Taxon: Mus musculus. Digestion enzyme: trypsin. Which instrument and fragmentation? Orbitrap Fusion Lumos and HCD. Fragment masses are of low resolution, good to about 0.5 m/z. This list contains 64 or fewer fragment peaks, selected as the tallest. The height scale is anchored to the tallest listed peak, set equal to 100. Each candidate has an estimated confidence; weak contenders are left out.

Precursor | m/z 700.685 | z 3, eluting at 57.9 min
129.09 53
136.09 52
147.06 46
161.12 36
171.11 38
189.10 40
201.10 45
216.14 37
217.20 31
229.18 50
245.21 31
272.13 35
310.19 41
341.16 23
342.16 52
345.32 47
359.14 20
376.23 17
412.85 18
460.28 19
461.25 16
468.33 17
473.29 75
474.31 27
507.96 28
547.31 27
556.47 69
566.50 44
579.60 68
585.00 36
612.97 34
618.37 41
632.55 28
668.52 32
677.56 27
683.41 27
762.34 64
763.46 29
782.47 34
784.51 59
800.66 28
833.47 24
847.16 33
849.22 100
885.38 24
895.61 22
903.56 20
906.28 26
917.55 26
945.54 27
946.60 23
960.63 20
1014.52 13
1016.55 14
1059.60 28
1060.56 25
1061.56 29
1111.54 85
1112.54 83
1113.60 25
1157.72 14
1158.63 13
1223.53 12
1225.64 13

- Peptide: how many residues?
  Residues: 19.

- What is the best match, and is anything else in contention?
  STTNPFLDIPHDPNAAVYK (0.99)

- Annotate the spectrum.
  y1-18 = 129.09, imm(Y) = 136.09, y1 = 147.06, a2 = 161.12, b2-18 = 171.11, b2 = 189.10, b3-18 = 272.13, y2 = 310.19, y9^2 = 507.96, y10-18^2 = 547.31, y10^2 = 556.47, y15^3 = 566.50, y11^2 = 612.97, y7 = 762.34, y7+i = 763.46, y14^2 = 800.66, y15^2 = 849.22, y16^2 = 906.28, y9 = 1014.52, y10 = 1111.54, b11 = 1223.53

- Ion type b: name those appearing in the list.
  b2 and b11.

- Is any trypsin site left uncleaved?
  Count: 0.

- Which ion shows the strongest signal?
  m/z 849.22 is y15^2: the last 15 residues (PFLDIPHDPNAAVYK), charge 2+.

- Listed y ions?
  y1, y2, y7, y9, y10, y11, y14, y15 and y16.